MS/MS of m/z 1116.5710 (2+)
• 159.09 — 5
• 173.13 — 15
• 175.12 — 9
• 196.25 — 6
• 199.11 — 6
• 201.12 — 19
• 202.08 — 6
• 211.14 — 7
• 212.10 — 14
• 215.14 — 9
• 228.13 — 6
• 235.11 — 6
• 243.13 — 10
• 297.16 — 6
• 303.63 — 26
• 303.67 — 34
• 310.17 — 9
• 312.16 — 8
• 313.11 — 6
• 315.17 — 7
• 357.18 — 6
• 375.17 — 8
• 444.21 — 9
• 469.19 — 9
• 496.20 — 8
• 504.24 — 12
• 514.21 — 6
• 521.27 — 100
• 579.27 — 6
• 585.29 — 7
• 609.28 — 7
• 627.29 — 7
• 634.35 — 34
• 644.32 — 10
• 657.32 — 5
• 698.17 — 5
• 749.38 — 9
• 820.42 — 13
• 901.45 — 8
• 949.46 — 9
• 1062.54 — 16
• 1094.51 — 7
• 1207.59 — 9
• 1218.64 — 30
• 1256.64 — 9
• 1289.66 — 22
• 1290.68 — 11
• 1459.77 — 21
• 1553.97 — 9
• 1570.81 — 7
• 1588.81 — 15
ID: SLESNLEGLAGVLEADLPNYK
Confidence: almost certain
Mods: none
Monoisotopic mass: 2231.1321 Da
Bonds covered: 12 of 20
Source protein: Nuclear cap-binding protein subunit 1 (NCBP1, Q09161)
Residues: 45-65
Organism: Homo sapiens
Precursor neutral mass: 2231.127 Da
Order not fixed by the main ion series: S1-L2, E3-L6, G8-L9, G11-V12, P18-N19, Y20-K21
Fragment assignments:
m/z 173.13: a2
m/z 201.12: b2
m/z 202.08: internal SN
m/z 211.14: internal LP
m/z 212.10: internal PN
m/z 215.14: internal LE-28
m/z 228.13: internal NL
m/z 243.13: internal LE
m/z 310.17: y2
m/z 312.16: b3-18
m/z 357.18: internal NLE
m/z 375.17: internal PNY
m/z 444.21: internal LESN
m/z 504.24: y4-17
m/z 514.21: b5-17
m/z 521.27: y4
m/z 627.29: b6-17
m/z 634.35: y5
m/z 644.32: b6
m/z 749.38: y6
m/z 820.42: y7
m/z 949.46: y8
m/z 1062.54: y9
m/z 1218.64: y11
m/z 1289.66: y12
m/z 1459.77: y14
m/z 1570.81: y15-18
m/z 1588.81: y15

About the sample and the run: The study covers Caenorhabditis elegans and Homo sapiens. Proteins were cut into peptides with trypsin. For these measurements the instrument was Q Exactive HF and fragmentation was done by HCD.